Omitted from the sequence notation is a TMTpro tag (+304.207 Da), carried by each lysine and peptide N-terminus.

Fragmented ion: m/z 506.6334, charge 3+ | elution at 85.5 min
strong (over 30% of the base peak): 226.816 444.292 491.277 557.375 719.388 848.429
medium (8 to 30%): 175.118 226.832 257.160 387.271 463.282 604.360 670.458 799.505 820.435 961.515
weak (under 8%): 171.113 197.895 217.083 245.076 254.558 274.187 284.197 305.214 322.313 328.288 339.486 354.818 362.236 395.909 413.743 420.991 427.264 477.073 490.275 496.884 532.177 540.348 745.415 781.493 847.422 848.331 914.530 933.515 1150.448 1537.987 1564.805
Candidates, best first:
1. GELDEIIGIVR, very high
Modifications: only the fixed ones
Bond coverage: 10 of 10
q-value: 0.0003
Stretches of unproven order: none
What each peak is: 171.113 = internal-IG; 175.118 = y1; 217.083 = internal-DE-CO; 245.076 = internal-DE; 257.160 = y2-NH3; 274.187 = y2; 284.197 = internal-IIG; 305.214 = intact tag; 362.236 = b1; 387.271 = y3; 427.264 = y4-NH3; 444.292 = y4; 463.282 = a2; 491.277 = b2; 540.348 = y5-NH3; 557.375 = y5; 604.360 = b3; 670.458 = y6; 719.388 = b4; 781.493 = y7-H2O; 799.505 = y7; 820.435 = a5; 848.429 = b5; 914.530 = y8; 933.515 = a6; 961.515 = b6

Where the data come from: Protease: trypsin. Source instrument: Orbitrap Fusion Lumos.